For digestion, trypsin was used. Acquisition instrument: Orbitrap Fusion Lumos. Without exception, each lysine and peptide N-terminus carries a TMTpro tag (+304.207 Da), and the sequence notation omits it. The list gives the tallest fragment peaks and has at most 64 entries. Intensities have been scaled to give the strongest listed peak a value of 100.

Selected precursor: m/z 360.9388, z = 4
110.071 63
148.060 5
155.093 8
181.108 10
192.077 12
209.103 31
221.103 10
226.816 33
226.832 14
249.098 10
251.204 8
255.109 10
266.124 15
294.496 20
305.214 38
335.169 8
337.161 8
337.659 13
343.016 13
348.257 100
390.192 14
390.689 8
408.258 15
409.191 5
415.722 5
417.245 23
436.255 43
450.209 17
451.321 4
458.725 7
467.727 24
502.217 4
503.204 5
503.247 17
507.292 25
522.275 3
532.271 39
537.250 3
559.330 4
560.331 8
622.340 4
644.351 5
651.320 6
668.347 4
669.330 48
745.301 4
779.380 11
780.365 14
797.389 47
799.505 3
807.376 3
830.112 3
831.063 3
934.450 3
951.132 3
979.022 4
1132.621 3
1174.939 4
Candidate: MAHQHDRLE (99%)
Explained intensity: 62% | Backbone bonds with an ion: 7 of 8 | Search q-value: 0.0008 | Precursor neutral mass: 1439.726 Da
Marked peaks:
110.071  H immonium
148.060  y1
181.108  internal AH-28
209.103  internal AH
266.124  internal HQ
305.214  intact tag
335.169  y5^2
337.161  internal AHQ
390.192  y6-18^2
390.689  y6-17^2
408.258  a1
409.191  internal HDR
417.245  y3
436.255  b1
458.725  y7-18^2
467.727  y7^2
503.247  y8^2
507.292  b2
522.275  internal HDRL
532.271  y4
537.250  internal QHDR
644.351  b3
651.320  y5-18
669.330  y5
779.380  y6-18
780.365  y6-17
797.389  y6
934.450  y7